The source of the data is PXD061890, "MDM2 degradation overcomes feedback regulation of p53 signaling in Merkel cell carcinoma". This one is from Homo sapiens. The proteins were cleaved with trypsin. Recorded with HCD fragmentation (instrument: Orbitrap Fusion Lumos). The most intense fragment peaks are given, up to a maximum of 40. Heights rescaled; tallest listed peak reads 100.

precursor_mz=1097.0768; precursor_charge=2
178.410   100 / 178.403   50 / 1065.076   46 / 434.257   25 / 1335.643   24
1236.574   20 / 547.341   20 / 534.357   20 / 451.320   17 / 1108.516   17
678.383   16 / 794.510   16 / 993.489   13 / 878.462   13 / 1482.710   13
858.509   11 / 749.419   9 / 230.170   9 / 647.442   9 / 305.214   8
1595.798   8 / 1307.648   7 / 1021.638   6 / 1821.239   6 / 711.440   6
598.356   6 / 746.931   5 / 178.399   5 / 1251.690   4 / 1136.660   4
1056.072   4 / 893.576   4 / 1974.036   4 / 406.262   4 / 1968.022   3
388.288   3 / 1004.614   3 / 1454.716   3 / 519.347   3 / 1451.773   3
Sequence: [+304.2071]-EIMAEDDQVFLM[+15.9949]K[+304.2071] (confidence 0.99)
Modified residues: a TMTpro tag on the N-terminus, oxidation on M12 and a TMTpro tag on K13 | Monoisotopic mass: 2192.1354 Da | Mass error: +1.7 ppm | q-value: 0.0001 | From protein: Cytoplasmic dynein 1 light intermediate chain 1 (DYNC1LI1, Q9Y6G9) | Protein's organism: Homo sapiens | Neutral mass: 2192.139 Da
Fragment assignments:
- intact tag, 305.214
- a1, 406.262
- b1, 434.257
- y1, 451.320
- a2, 519.347
- y2-CH4SO, 534.357
- b2, 547.341
- y2, 598.356
- y3-CH4SO, 647.442
- b3, 678.383
- y3, 711.440
- b4, 749.419
- y4-CH4SO, 794.510
- y4, 858.509
- b5, 878.462
- y5-CH4SO, 893.576
- b6, 993.489
- y6-CH4SO, 1021.638
- parent-CH4SO 2+, 1065.076
- b7, 1108.516
- y7-CH4SO, 1136.660
- b8, 1236.574
- y8-CH4SO, 1251.690
- a9, 1307.648
- b9, 1335.643
- y10-CH4SO, 1451.773
- a10, 1454.716
- b10, 1482.710
- b11, 1595.798